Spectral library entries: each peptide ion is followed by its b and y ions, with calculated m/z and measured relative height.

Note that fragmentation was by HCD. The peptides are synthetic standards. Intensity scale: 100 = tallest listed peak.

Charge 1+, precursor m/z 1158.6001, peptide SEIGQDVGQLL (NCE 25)
m/z: 217.082 | I: 3 <b2>
m/z: 245.186 | I: 2 <y2>
m/z: 330.166 | I: 9 <b3>
m/z: 373.245 | I: 3 <y3>
m/z: 387.187 | I: 4 <b4>
m/z: 430.266 | I: 4 <y4>
m/z: 515.246 | I: 14 <b5>
m/z: 529.334 | I: 15 <y5>
m/z: 630.273 | I: 41 <b6>
m/z: 644.361 | I: 14 <y6>
m/z: 729.341 | I: 75 <b7>
m/z: 772.420 | I: 7 <y7>
m/z: 786.363 | I: 22 <b8>
m/z: 829.441 | I: 22 <y8>
m/z: 914.421 | I: 75 <b9>
m/z: 942.525 | I: 26 <y9>
m/z: 1027.505 | I: 100 <b10>
m/z: 1071.568 | I: 1 <y10>

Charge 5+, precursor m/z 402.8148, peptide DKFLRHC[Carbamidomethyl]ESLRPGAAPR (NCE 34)
m/z: 136.589 | I: 8 <y2(2+)>
m/z: 172.108 | I: 2 <y3(2+)>
m/z: 175.119 | I: 100 <y1>
m/z: 244.129 | I: 7 <b2>
m/z: 266.485 | I: 4 <b6(3+)>
m/z: 272.172 | I: 60 <y2>
m/z: 284.664 | I: 7 <y6(2+)>
m/z: 330.695 | I: 2 <b5(2+)>
m/z: 343.209 | I: 10 <y3>
m/z: 362.714 | I: 7 <y7(2+)>
m/z: 399.224 | I: 17 <b6(2+)>
m/z: 405.208 | I: 10 <y11(3+)>
m/z: 414.246 | I: 7 <y4>
m/z: 419.256 | I: 20 <y8(2+)>
m/z: 450.895 | I: 4 <y12(3+)>
m/z: 462.772 | I: 60 <y9(2+)>
m/z: 471.267 | I: 12 <y5>
m/z: 504.282 | I: 8 <b4>
m/z: 527.294 | I: 18 <y10(2+)>
m/z: 532.940 | I: 7 <b13(3+)>
m/z: 540.623 | I: 19 <y14(3+)>
m/z: 556.619 | I: 4 <b14(3+)>
m/z: 568.320 | I: 17 <y6>
m/z: 589.646 | I: 7 <y15(3+)>
m/z: 607.309 | I: 8 <y11(2+)>

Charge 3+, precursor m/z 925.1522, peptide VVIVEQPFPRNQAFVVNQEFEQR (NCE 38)
m/z: 175.119 | I: 24 <y1>
m/z: 199.144 | I: 100 <b2>
m/z: 303.178 | I: 36 <y2>
m/z: 312.228 | I: 47 <b3>
m/z: 411.297 | I: 7 <b4>
m/z: 432.220 | I: 6 <y3>
m/z: 540.339 | I: 3 <b5>
m/z: 579.289 | I: 18 <y4>
m/z: 668.398 | I: 1 <b6>
m/z: 708.331 | I: 7 <y5>
m/z: 813.444 | I: 2 <b14(2+)>
m/z: 836.390 | I: 6 <y6>
m/z: 912.512 | I: 1 <b16(2+)>
m/z: 931.469 | I: 10 <y15(2+)>
m/z: 950.433 | I: 15 <y7>
m/z: 1005.003 | I: 2 <y16(2+)>
m/z: 1049.501 | I: 15 <y8>
m/z: 1053.529 | I: 36 <y17(2+)>
m/z: 1117.559 | I: 8 <y18(2+)>
m/z: 1148.569 | I: 8 <y9>
m/z: 1182.080 | I: 14 <y19(2+)>
m/z: 1231.614 | I: 11 <y20(2+)>
m/z: 1288.156 | I: 7 <y21(2+)>
m/z: 1295.638 | I: 6 <y10>
m/z: 1366.675 | I: 5 <y11>
m/z: 1494.734 | I: 2 <y12>
m/z: 1608.776 | I: 4 <y13>
m/z: 1625.880 | I: 1 <b14>

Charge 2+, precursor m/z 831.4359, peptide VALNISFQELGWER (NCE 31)
m/z: 171.113 | I: 21 <b2>
m/z: 175.119 | I: 9 <y1>
m/z: 284.197 | I: 9 <b3>
m/z: 304.162 | I: 4 <y2>
m/z: 398.240 | I: 18 <b4>
m/z: 490.241 | I: 4 <y3>
m/z: 511.324 | I: 5 <b5>
m/z: 547.262 | I: 17 <y4>
m/z: 598.356 | I: 1 <b6>
m/z: 660.346 | I: 15 <y5>
m/z: 789.389 | I: 14 <y6>
m/z: 917.448 | I: 20 <y7>
m/z: 1002.525 | I: 1 <b9>
m/z: 1064.516 | I: 30 <y8>
m/z: 1151.548 | I: 100 <y9>
m/z: 1264.632 | I: 24 <y10>
m/z: 1378.675 | I: 22 <y11>
m/z: 1491.759 | I: 4 <y12>
m/z: 1562.796 | I: 2 <y13>

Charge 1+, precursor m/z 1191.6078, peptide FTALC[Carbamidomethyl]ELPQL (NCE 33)
m/z: 249.123 | I: 10 <b2>
m/z: 260.160 | I: 12 <y2>
m/z: 320.160 | I: 21 <b3>
m/z: 357.213 | I: 100 <y3>
m/z: 433.245 | I: 20 <b4>
m/z: 470.297 | I: 19 <y4>
m/z: 593.275 | I: 9 <b5>
m/z: 722.318 | I: 17 <b6>